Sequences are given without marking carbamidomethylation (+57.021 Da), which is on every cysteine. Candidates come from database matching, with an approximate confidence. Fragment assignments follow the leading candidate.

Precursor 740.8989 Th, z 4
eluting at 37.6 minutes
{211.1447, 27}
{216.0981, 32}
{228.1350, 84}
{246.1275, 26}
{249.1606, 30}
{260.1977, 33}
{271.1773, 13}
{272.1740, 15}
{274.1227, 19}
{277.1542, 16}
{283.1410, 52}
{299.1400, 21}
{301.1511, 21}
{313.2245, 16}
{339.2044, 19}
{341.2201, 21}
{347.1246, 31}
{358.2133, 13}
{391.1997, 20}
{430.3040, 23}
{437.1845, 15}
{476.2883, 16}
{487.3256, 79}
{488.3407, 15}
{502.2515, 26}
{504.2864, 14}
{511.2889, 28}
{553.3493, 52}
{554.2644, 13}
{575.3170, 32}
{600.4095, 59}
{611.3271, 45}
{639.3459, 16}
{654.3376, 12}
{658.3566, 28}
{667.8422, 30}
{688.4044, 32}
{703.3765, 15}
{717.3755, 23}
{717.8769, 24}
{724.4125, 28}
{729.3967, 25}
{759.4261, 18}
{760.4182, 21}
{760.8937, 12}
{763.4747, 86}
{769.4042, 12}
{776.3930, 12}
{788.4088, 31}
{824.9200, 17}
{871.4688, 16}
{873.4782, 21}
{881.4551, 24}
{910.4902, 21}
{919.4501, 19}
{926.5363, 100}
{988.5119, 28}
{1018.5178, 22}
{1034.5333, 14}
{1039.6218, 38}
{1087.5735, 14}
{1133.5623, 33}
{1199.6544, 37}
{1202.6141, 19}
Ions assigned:
y2: 260.20
y4: 430.30
y5: 487.33
y6: 600.41
y7: 763.47
y8: 926.54
y9: 1039.62
y10: 1199.65
b3: 301.15
b5: 511.29
b6: 658.36
b7: 729.40
b13++: 667.84
b14++: 717.38
b15++: 760.89
b16++: 824.92
b3-H2O: 283.14
PL internal: 211.14
SQ internal: 216.10
LC-CO internal: 246.13
LY-CO internal: 249.16
LC internal: 274.12
LY internal: 277.15
IGGI internal: 341.22
PLF internal: 358.21
YAGV internal: 391.20
CLY internal: 437.18
b14++ isotope: 717.88
Hits: {"DGKPLFAGKEYAGVSQLCLYYIGGILK": "99%"}
Formula: C138H214N32O38S
Precursor error: +5.0 ppm
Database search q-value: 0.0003
Order taken from the database: D1-K3, P4-L5, G8-G13, G24-I25, L26-K27
Probable co-eluting peptide: AVGAPLQADDLEQWIGELHR (3+), giving b3 228.14, y5 611.33, y6 724.41, y7 910.49

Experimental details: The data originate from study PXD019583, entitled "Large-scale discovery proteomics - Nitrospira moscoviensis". Species of origin: Nitrospira moscoviensis. Recorded for this sample: strain: M-1; genome: NZ_CP011801.1; material: cells; medium: NOB mineral salts medium with nitrite; setting: membrane bioreactor, steady state; extract: membrane protein fraction (DDM solubilised). Protease used: trypsin. MS instrument: Q Exactive.